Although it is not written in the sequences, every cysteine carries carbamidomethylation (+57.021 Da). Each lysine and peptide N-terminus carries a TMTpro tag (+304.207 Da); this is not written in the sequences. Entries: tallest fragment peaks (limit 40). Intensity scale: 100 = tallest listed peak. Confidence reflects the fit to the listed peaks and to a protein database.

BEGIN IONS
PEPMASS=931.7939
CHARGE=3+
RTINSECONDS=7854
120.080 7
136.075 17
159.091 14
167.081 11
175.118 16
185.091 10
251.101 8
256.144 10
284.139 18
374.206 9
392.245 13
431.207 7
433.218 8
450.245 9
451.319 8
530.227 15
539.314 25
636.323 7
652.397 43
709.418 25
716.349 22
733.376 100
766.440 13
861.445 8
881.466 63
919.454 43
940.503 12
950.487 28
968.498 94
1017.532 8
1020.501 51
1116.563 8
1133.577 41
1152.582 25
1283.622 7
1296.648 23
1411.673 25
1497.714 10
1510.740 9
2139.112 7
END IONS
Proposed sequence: SFLGGDSPSMVDYLTWPWFQR, 99%
PTMs: only the fixed ones
Elemental formula: C125[13C]7H186N28[15N]2O35S
Monoisotopic mass: 2792.3593 Da
Matched intensity: 95%
Backbone bonds with an ion: 18 of 20
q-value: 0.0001
Neutral mass: 2792.360 Da
Residues the ladder does not order: P8-S9, F19-Q20
Peak identities:
| m/z | ion |
|---|---|
| 120.080 | imm F |
| 136.075 | imm Y |
| 159.091 | imm W |
| 167.081 | internal SP-H2O |
| 175.118 | y1 |
| 185.091 | internal SP |
| 256.144 | internal WP-CO |
| 284.139 | internal WP |
| 392.245 | b1 |
| 431.207 | internal PWF |
| 433.218 | y3-NH3 |
| 450.245 | y3 |
| 530.227 | internal PSMVD |
| 539.314 | b2 |
| 636.323 | y4 |
| 652.397 | b3 |
| 709.418 | b4 |
| 716.349 | y5-NH3 |
| 733.376 | y5 |
| 766.440 | b5 |
| 881.466 | b6 |
| 919.454 | y6 |
| 940.503 | a7 |
| 950.487 | b7-H2O |
| 968.498 | b7 |
| 1020.501 | y7 |
| 1116.563 | y8-NH3 |
| 1133.577 | y8 |
| 1152.582 | b9 |
| 1283.622 | b10 |
| 1296.648 | y9 |
| 1411.673 | y10 |
| 1497.714 | b12 |
| 1510.740 | y11 |

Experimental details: Organism of origin: Mus musculus. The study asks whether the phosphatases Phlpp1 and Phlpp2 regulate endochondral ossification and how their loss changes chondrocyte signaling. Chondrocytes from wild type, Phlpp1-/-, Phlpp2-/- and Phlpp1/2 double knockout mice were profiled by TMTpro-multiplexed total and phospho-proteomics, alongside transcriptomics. The sample: material: chondrocytes; extract: total protein (unenriched); fraction: 11. Proteins were proteolysed with trypsin. The instrument used was Orbitrap Fusion Lumos.